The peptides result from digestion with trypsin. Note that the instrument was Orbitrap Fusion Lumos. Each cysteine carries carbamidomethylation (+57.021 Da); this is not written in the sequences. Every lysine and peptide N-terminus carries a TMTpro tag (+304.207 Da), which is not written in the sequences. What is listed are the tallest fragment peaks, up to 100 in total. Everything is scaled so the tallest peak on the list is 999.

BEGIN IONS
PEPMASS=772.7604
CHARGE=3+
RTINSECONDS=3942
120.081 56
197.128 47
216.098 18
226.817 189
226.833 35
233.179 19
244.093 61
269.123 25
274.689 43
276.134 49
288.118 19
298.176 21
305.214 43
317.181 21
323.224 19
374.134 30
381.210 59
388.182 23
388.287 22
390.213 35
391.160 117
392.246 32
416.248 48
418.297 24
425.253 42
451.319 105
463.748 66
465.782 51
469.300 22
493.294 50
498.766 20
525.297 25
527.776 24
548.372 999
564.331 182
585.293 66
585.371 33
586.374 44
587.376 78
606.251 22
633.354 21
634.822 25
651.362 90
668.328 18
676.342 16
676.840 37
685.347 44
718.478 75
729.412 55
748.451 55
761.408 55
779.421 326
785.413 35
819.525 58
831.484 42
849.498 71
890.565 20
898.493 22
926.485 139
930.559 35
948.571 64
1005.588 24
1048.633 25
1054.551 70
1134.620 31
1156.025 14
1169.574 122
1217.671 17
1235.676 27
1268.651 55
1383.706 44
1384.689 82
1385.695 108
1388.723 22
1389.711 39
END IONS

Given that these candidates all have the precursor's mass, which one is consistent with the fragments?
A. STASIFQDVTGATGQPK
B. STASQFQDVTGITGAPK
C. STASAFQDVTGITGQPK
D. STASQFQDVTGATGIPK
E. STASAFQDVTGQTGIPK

Answer: D
Matched b and y ions per candidate: 7 for A, 14 for B, 7 for C, 16 for D and 9 for E.

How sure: 0.99
Fragment assignments: 120.08 = imm. F; 216.10 = internal SQ; 244.09 = internal QD; 274.69 = y2^2+; 276.13 = internal QF; 305.21 = whole tag; 388.18 = internal TASQ; 391.16 = internal FQD; 392.25 = b1; 451.32 = y1; 465.78 = y7-NH3^2+; 493.29 = b2; 548.37 = y2; 564.33 = b3; 633.35 = b4-H2O; 651.36 = b4; 718.48 = y4; 761.41 = b5-H2O; 779.42 = b5; 819.53 = y5; 890.57 = y6; 898.49 = a6; 926.49 = b6; 930.56 = y7-NH3; 1048.63 = y8; 1054.55 = b7; 1169.57 = b8; 1268.65 = b9